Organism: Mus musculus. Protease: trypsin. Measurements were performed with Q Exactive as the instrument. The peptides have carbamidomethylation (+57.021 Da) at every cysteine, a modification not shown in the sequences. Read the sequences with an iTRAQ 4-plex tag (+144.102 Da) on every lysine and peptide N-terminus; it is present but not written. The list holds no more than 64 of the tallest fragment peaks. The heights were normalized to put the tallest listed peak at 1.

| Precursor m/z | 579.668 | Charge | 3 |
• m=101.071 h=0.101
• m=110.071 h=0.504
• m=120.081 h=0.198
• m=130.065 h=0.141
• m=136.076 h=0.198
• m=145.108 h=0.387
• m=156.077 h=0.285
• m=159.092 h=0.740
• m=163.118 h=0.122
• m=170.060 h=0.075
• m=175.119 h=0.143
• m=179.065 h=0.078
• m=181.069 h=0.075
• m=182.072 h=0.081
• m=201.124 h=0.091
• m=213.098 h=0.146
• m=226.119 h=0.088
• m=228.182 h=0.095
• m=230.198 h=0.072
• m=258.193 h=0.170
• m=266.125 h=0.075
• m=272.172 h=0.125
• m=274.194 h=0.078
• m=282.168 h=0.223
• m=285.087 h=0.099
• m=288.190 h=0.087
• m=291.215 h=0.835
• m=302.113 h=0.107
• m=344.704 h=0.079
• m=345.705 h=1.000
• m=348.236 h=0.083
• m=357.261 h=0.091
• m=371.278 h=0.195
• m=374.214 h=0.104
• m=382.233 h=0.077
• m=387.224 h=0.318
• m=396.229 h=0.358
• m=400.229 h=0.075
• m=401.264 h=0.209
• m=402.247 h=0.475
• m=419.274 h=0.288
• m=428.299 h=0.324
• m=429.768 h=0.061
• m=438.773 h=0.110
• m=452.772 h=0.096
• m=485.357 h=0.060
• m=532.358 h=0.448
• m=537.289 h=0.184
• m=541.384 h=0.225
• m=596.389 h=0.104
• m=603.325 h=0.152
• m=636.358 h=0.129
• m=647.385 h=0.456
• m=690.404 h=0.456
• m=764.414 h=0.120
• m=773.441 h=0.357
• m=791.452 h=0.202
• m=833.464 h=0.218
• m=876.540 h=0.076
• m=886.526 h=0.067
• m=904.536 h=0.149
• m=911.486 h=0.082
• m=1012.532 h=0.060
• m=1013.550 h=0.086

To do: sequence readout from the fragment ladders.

Given a precursor m/z of 579.668 and a charge of 3+, the neutral mass equals 1735.982 Da.

Here is the y series, read from the C-terminus and starting from water plus a proton (19.018):
y1 291.215: +272.197 = K(+144.10)
y2 419.274: +128.059 = Q
y3 532.358: +113.084 = L/I
y4 647.385: +115.027 = D
y5 833.464: +186.079 = W
From the end of the y ladder to the whole peptide (MH+): 903.53 = a gap that this step does not resolve

b ions, from the N-terminus, starting at a proton (1.007):
b 690.404: +689.397 = a gap that this step does not resolve
b 791.452: +101.048 = T
b 904.536: +113.084 = L/I

Result: (689.397 Da)TLWDLQK, incomplete where a mass is shown. Any L could be I.

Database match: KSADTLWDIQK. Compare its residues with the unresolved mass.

- [iTRAQ4plex]-K[iTRAQ4plex]SAD: calculated 689.395, observed 689.397
Calculated mass 1735.983 Da; observed 1735.982 Da.

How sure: 99%
Annotated peaks: 345.705 -> b4(2+) | 291.215 -> y1 | 159.092 -> imm W | 402.247 -> y2-NH3 | 647.385 -> y4 | 690.404 -> b4 | 532.358 -> y3 | 145.108 -> cleaved tag | 396.229 -> b5(2+) | 773.441 -> b5-H2O | 387.224 -> b5-H2O(2+) | 419.274 -> y2 | 833.464 -> y5 | 401.264 -> y2-H2O | 791.452 -> b5 | 603.325 -> b8(2+) | 904.536 -> b6 | 302.113 -> internal WD | 101.071 -> imm Q | 452.772 -> b6(2+) | 288.190 -> b3(2+) | 876.540 -> a6 | 886.526 -> b6-H2O